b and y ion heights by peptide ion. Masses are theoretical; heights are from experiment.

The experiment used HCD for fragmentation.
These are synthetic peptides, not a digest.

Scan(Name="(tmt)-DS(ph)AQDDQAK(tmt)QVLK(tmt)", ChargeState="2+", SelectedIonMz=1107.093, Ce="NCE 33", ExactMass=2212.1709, mz=[376.276,345.197,489.360,636.924,694.437,851.499,826.318,1272.840,941.345,934.998,716.487,1387.867,588.428,512.195,1073.745,711.291,919.458,1144.782,862.916,815.980,813.382,1069.404,1701.990,751.951,1502.894,1140.441,583.233,749.353], rel=[10000,8999,6201,5498,5200,4199,4099,4099,3999,3899,3301,3301,2900,2400,1801,1400,1400,1400,1200,900,800,700,600,500,500,400,300,300], label=["y1","b1","y2","y7²⁺","y8²⁺","y11²⁺","b5","y7","b6","y12²⁺","y4","y8","y3","b2","y5","b4","b12²⁺","y6","b11²⁺","y10²⁺","b10²⁺","b7","y11","y9²⁺","y9","b8","b3","b9²⁺"])

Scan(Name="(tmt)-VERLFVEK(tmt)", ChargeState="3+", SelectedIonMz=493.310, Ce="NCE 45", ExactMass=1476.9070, mz=[505.318,376.276,329.239,604.387,458.281,307.695,751.455,487.305,864.539,551.827,437.771,510.824,614.382,253.163,364.237,575.345,874.535,727.466,1102.646], rel=[10000,7744,5806,5322,5161,4355,3386,2419,1613,968,806,806,645,484,484,484,484,323,161], label=["y2","y1","b1","y3","b2","b3²⁺","y4","b6²⁺","y5","b7²⁺","b5²⁺","y6²⁺","b3","y2²⁺","b4²⁺","y7²⁺","b5","b4","b7"])

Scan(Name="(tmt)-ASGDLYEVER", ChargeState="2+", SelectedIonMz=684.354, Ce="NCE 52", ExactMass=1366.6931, mz=[560.288,175.119,673.372,301.207,388.239,403.230,445.261,808.420,304.162,836.435,532.273], rel=[10000,4299,1500,1300,600,600,600,600,500,300,100], label=["b4","y1","b5","b1","b2","y3","b3","y6","y2","b6","y4"])

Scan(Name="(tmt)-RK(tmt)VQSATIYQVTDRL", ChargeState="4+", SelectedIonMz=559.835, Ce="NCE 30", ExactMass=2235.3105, mz=[615.390,671.932,504.278,603.346,545.331,753.464,448.291,410.596,731.405,502.645,817.493,288.203,894.468,403.230,564.866,252.642,376.913,447.738,302.177,529.348,366.206,578.354,132.102,353.234,1007.552], rel=[10000,9902,8101,8101,4800,4800,4500,3701,3501,3301,2600,1500,1300,1100,900,400,400,400,300,300,200,200,100,100,100], label=["b7²⁺","b8²⁺","y4","y5","b10³⁺","b9²⁺","b8³⁺","b7³⁺","y6","b9³⁺","b10²⁺","y2","y7","y3","b6²⁺","y4²⁺","b6³⁺","y7²⁺","y5²⁺","b5²⁺","y6²⁺","b11³⁺","y1","b5³⁺","y8"])

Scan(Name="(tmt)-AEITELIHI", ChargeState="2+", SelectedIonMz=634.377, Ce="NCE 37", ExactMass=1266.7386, mz=[773.424,886.508,269.161,999.592,430.250,543.334,644.382,301.207,382.245,568.829,495.329], rel=[10000,10000,9800,3601,1600,1500,1400,500,500,500,100], label=["b5","b6","y2","b7","b2","b3","b4","b1","y3","b8²⁺","y4"])

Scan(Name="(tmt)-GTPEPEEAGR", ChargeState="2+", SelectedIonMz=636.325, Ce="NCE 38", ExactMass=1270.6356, mz=[614.335,658.315,388.239,303.178,884.411,175.119,432.220,287.192,840.430,969.473,1097.531,232.140,985.458,1040.510,787.358,561.263,711.387], rel=[10000,6499,5200,4700,3101,2600,2600,2300,1600,1200,800,500,400,400,200,100,100], label=["b4","y6","b2","y3","y8","y1","y4","b1","b6","b7","b9","y2","y9","b8","y7","y5","b5"])

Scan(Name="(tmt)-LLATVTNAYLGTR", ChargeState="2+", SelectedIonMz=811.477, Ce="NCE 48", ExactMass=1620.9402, mz=[343.254,456.338,175.119,527.375,628.423,333.188,727.492,446.272,828.539,276.167,942.582,609.336,680.373,895.463,1166.616,794.416,1013.619,1279.700,994.532,1095.579], rel=[10000,4800,4700,3799,3799,1200,1100,800,700,600,600,500,500,400,400,300,300,300,200,200], label=["b1","b2","y1","b3","b4","y3","b5","y4","b6","y2","b7","y5","y6","y8","y11","y7","b8","y12","y9","y10"])

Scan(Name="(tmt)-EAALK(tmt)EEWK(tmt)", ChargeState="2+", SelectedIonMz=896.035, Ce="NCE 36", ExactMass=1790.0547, mz=[716.932,562.355,376.276,615.361,359.213,501.287,1229.714,430.250,691.398,971.629,820.440,550.839,645.895], rel=[10000,8799,6899,6201,3701,3601,3501,3401,3101,2800,2400,2100,2000], label=["y8²⁺","y2","y1","b7²⁺","b1","b3","b7","b2","y3","b5","y4","b6²⁺","y6²⁺"])

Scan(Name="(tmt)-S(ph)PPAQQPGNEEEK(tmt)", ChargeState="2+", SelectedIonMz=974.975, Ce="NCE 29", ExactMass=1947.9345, mz=[397.169,776.894,1552.781,1031.521,918.428,376.276,505.318,1159.579,634.361,790.370,662.311,1455.728,763.404,1358.675,877.446,1287.638,728.367], rel=[10000,6201,4299,4099,1400,900,800,600,500,500,400,400,300,300,200,200,100], label=["b1","y12²⁺","y12","y7","b6","y1","y2","y8","y3","b5","b4","y11","y4","y10","y5","y9","y11²⁺"])